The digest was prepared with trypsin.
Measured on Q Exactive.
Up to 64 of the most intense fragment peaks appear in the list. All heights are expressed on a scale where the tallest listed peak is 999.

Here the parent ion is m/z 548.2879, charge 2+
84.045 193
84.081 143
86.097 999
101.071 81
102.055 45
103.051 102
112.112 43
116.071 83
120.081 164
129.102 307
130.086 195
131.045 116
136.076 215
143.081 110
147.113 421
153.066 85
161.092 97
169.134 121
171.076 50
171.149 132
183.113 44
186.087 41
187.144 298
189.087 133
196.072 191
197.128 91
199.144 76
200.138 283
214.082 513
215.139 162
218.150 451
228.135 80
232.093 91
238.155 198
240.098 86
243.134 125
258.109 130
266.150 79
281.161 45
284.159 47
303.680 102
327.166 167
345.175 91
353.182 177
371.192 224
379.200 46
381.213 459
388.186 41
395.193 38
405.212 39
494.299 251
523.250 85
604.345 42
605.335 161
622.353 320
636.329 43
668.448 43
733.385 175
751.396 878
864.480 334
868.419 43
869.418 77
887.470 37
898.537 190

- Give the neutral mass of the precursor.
  With 1.00728 as the proton mass, (m/z − 1.00728) × 2 = 1094.561 Da.

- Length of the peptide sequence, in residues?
  It contains 9 residues.

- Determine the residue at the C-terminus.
  Lysine, written K.

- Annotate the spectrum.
  147.113 -> y1 +K, 218.150 -> y2 +A, 381.213 -> y3 +Y, 494.299 -> y4 +L, 622.353 -> y5 +Q, 751.396 -> y6 +E, 864.480 -> y7 +L, 131.045 -> b1 +[Carbamyl]-S, 232.093 -> b2 +T, 345.175 -> b3 +L, 129.102 -> y1-H2O, 130.086 -> y1-NH3, 200.138 -> y2-H2O, 733.385 -> y6-H2O, 214.082 -> b2-H2O, 327.166 -> b3-H2O, 103.051 -> a1, 187.144 -> internal-TL-CO, 197.128 -> internal-TL-H2O, 215.139 -> internal-TL, 240.098 -> internal-EQ-H2O, 243.134 -> internal-LE, 258.109 -> internal-EQ, 353.182 -> internal-LEQ-H2O, 371.192 -> internal-LEQ, 405.212 -> internal-QLY, 84.045 -> imm(E-H2O), 84.081 -> imm(K-NH3), 86.097 -> imm(L/I), 101.071 -> imm(Q), 102.055 -> imm(E), 136.076 -> imm(Y)

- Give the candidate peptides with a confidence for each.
  [Carbamyl]-STLEQLYAK - 90%

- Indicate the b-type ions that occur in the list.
  b1, b2 and b3.

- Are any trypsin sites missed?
  Missed sites: 0.